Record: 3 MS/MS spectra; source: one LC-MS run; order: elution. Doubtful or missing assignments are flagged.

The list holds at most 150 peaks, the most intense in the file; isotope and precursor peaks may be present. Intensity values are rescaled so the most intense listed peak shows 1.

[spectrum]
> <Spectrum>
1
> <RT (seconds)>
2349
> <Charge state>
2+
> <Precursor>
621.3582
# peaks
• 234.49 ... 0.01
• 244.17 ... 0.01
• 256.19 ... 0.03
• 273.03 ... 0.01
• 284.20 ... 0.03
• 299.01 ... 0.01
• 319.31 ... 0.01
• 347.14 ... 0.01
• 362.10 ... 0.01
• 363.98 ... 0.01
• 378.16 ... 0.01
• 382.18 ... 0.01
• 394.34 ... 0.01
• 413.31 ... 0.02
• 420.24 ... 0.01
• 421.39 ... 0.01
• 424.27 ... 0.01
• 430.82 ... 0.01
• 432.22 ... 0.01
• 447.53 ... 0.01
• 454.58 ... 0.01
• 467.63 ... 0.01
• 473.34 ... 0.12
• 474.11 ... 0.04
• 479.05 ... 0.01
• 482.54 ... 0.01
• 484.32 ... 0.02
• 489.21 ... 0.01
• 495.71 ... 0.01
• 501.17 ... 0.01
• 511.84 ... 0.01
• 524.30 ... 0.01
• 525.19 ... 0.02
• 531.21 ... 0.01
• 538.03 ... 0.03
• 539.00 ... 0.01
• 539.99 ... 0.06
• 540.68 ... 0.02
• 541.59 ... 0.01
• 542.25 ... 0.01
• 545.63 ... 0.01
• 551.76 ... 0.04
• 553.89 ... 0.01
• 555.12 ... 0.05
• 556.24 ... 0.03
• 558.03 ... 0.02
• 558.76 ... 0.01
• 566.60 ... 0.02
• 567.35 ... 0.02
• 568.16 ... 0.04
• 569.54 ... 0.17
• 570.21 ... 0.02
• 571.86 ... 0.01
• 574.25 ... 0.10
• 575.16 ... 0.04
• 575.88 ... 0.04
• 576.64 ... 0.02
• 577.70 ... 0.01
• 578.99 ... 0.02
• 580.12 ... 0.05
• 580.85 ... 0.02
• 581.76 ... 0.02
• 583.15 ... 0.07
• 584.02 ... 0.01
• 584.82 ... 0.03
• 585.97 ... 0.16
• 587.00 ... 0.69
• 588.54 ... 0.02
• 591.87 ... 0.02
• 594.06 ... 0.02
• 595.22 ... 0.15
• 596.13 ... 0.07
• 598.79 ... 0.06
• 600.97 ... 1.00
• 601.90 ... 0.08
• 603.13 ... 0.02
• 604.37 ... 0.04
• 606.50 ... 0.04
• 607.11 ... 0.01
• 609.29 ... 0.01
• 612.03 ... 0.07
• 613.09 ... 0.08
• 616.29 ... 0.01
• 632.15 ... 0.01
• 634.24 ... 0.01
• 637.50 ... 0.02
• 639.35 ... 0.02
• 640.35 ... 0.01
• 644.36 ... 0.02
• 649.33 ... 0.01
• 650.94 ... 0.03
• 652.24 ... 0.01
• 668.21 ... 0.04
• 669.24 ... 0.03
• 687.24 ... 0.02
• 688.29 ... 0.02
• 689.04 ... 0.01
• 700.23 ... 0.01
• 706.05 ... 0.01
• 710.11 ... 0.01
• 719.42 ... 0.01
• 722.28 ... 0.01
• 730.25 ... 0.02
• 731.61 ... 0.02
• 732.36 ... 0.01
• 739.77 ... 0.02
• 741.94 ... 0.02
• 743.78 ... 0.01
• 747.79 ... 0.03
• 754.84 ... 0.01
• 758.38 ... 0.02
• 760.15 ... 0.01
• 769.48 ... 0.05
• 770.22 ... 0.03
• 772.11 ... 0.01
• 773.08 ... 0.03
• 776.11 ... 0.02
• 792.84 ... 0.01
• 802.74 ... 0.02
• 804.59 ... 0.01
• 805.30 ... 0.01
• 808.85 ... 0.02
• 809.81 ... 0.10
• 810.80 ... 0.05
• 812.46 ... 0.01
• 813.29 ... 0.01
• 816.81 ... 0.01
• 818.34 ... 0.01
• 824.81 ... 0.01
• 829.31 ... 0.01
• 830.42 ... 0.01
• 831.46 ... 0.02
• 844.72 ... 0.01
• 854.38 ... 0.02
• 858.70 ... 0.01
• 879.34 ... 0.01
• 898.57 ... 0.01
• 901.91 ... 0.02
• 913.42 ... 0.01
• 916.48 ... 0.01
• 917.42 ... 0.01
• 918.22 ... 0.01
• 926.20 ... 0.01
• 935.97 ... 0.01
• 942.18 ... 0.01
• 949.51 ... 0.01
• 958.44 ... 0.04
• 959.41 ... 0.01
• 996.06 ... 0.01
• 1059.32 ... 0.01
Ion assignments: 473.34 [y4]; 574.25 [y5]; 958.44 [y9]; 284.20 [b2]; 413.31 [b3]; 484.32 [b4]; 555.12 [b5]; 668.21 [b6]; 769.48 [b7]; 256.19 [a2]; 575.16 [y5 iso1]; 959.41 [y9 iso1]
First choice: [Carbamidomethyl]-LLEAAITPQTK
Assignment confidence: 40%

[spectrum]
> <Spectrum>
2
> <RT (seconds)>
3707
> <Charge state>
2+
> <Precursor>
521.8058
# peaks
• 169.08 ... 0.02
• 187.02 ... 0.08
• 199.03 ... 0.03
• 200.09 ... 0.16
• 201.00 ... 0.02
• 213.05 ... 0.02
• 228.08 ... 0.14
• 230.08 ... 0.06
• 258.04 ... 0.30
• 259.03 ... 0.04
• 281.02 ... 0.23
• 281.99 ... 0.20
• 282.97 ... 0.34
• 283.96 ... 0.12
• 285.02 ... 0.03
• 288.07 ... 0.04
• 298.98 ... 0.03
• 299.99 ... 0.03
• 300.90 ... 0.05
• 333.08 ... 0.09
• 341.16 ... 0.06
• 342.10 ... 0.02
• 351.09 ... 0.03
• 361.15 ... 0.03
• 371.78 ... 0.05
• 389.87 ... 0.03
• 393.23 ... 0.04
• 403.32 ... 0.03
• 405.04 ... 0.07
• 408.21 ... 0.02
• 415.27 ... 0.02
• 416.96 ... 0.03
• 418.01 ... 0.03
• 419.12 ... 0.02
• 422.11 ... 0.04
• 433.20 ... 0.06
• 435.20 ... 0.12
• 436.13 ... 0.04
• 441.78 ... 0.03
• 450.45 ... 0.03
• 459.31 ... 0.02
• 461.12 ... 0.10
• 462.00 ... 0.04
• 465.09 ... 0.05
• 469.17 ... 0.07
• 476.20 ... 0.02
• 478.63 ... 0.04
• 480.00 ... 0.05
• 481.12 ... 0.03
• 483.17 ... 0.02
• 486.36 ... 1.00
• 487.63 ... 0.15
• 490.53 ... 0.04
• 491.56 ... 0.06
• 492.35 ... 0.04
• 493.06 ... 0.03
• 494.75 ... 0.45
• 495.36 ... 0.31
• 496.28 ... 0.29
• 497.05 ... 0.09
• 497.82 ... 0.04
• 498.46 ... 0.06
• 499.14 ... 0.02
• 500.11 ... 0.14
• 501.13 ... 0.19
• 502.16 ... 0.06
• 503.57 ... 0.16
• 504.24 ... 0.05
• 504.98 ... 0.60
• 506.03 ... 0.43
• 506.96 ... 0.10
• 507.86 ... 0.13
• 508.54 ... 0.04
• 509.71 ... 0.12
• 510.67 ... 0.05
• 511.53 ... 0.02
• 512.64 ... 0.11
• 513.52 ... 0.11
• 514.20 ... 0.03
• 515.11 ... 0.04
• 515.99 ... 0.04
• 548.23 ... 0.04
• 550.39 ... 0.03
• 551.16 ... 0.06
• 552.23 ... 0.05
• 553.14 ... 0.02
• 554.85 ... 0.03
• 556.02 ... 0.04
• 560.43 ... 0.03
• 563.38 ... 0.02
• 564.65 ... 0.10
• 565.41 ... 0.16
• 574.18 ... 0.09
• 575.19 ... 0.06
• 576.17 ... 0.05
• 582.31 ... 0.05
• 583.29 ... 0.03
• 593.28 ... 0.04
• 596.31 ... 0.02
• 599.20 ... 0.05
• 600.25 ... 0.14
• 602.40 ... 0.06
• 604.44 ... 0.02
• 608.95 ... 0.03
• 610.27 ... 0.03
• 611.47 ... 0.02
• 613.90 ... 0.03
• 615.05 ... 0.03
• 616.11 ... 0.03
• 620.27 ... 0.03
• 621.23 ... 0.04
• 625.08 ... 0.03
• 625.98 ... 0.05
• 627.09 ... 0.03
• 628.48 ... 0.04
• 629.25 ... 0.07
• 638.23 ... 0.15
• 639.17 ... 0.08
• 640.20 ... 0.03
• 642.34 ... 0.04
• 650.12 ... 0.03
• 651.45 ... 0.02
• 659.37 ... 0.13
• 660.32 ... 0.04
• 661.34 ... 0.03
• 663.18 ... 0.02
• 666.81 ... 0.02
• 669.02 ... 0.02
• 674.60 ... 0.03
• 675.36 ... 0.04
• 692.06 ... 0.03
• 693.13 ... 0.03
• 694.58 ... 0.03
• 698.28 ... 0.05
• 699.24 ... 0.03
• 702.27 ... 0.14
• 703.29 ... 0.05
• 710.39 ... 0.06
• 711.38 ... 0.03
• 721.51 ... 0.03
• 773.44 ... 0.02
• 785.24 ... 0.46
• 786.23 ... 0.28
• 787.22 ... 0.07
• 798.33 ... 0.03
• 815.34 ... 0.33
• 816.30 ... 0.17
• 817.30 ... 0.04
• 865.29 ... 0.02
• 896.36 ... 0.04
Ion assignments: 333.08 [y2]; 461.12 [y3]; 574.18 [y4]; 702.27 [y5]; 815.34 [y6]; 228.08 [b2]; 341.16 [b3]; 469.17 [b4]; 582.31 [b5]; 710.39 [b6]; 896.36 [b7]; 200.09 [a2]; 512.64 [p-H2O++]; 462.00 [y3 iso1]; 703.29 [y5 iso1]; 711.38 [b6 iso1]; 816.30 [y6 iso1]
First choice: [Carbamidomethyl]-GLLQLQWK
Assignment confidence: 35%

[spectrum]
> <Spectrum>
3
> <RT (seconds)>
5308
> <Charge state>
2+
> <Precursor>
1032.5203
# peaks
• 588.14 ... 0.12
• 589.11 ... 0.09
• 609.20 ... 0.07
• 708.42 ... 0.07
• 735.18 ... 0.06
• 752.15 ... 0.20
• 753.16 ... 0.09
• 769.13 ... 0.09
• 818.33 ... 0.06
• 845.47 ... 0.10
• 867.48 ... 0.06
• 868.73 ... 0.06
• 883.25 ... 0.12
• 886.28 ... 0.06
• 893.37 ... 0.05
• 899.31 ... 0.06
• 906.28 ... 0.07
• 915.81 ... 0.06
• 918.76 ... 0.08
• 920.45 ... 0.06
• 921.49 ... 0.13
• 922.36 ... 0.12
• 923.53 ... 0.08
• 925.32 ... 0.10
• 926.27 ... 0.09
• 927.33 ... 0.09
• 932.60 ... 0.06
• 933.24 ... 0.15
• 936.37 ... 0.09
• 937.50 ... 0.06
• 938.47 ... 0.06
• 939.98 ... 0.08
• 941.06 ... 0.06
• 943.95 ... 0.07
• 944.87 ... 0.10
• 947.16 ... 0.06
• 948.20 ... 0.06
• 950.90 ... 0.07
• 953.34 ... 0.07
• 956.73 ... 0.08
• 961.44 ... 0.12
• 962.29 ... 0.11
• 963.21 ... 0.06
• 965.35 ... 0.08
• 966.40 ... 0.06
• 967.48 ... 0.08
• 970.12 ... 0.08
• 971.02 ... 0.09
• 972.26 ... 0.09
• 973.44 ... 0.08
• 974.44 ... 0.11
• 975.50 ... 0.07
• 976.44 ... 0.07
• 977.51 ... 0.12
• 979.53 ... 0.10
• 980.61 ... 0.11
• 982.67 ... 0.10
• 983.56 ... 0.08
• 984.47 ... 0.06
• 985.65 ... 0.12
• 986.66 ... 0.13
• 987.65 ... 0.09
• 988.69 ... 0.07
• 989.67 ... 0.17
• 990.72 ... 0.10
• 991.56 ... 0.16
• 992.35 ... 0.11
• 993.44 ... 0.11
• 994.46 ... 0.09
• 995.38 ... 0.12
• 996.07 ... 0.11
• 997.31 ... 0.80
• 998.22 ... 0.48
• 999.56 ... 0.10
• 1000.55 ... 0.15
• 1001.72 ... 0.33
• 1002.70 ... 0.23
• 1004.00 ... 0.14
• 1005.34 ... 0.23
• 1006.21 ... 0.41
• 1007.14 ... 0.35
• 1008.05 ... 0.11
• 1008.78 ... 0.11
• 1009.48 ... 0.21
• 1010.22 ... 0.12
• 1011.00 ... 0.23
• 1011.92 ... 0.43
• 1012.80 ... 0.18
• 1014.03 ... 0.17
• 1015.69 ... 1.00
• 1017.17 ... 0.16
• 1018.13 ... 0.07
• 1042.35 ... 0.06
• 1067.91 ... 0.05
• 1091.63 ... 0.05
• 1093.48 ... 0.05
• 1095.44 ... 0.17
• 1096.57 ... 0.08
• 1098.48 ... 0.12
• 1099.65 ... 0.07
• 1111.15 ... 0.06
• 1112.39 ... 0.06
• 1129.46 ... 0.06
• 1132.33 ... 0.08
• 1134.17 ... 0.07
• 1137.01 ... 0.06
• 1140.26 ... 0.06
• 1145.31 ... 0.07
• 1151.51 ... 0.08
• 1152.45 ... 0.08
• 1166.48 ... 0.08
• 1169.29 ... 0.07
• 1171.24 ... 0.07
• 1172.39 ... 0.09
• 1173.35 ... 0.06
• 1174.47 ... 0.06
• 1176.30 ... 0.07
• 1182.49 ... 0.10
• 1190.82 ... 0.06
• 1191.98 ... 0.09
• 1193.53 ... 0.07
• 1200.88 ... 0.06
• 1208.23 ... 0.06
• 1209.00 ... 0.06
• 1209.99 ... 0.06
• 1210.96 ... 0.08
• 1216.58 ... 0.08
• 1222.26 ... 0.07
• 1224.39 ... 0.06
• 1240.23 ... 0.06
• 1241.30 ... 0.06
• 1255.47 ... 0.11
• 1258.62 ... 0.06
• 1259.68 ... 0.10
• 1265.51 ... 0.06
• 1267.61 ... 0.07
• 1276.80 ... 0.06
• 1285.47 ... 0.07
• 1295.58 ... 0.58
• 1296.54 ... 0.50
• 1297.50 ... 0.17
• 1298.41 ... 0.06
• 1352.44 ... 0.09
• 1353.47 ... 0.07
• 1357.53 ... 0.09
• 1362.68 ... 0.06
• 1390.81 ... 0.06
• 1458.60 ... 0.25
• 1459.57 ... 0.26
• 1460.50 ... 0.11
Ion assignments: none
First choice: no confident match

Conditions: Conditions of this sample: material: liver. Cleavage enzyme: trypsin. Fragmentation type: CID. MS2 resolution: low (0.5 m/z tolerance).